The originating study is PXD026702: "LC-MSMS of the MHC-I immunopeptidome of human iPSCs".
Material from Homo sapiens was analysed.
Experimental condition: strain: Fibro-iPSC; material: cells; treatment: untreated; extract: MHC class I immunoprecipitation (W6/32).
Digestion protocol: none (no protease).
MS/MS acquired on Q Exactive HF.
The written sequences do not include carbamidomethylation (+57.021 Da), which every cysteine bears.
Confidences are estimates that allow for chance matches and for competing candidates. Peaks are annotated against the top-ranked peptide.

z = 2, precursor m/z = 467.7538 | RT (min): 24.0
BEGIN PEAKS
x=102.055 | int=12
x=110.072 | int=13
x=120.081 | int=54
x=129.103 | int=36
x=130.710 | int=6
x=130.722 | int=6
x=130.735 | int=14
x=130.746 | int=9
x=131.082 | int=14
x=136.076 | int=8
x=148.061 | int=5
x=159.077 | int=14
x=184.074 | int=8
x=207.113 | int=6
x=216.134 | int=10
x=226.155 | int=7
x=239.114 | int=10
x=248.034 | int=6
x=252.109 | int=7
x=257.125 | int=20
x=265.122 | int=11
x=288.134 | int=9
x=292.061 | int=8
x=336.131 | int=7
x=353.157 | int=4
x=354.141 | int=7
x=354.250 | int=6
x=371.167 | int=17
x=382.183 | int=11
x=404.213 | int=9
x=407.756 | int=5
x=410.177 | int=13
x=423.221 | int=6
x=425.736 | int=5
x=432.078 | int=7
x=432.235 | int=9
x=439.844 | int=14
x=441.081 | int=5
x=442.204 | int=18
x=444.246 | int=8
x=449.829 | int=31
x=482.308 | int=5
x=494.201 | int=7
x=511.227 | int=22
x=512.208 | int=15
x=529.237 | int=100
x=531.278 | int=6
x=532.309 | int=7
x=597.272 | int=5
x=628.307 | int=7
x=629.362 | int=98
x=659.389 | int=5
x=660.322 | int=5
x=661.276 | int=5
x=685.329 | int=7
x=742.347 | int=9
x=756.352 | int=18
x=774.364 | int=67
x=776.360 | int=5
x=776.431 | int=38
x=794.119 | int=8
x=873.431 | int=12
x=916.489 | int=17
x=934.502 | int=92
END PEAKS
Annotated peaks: imm(E) = 102.055, imm(F) = 120.081, a2 = 131.082, y1 = 148.061, b2 = 159.077, b3-H2O = 288.134, internal-PKK = 354.250, y3 = 404.213, y7(2+) = 432.235, internal-PKKQ = 482.308, y4 = 532.309, y5 = 629.362, b6 = 659.389, y6 = 776.431, precursor = 934.502
Candidate sequences:
1) ASFPKKQE, 99%
Elemental formula: C42H67N11O13
Calculated monoisotopic mass: 933.4920 Da
Precursor mass error: +1.1 ppm
Intensity explained: 37%
Protein: Cytochrome c oxidase subunit 7A2, mitochondrial (COX7A2, P14406)
Species: Homo sapiens
Order not fixed by the main ion series: none
Likely co-fragmented peptide: SKIDSEGGVSANHT, 3+, precursor 467.89. Ions: b2 = 216.134, y2 = 257.125, y3 = 371.167, y4 = 442.204, b4 = 444.246, y5 = 529.237, b5 = 531.278, y6 = 628.307, b6 = 660.322, y7 = 685.329, y8 = 742.347, b8 = 774.364, b9 = 873.431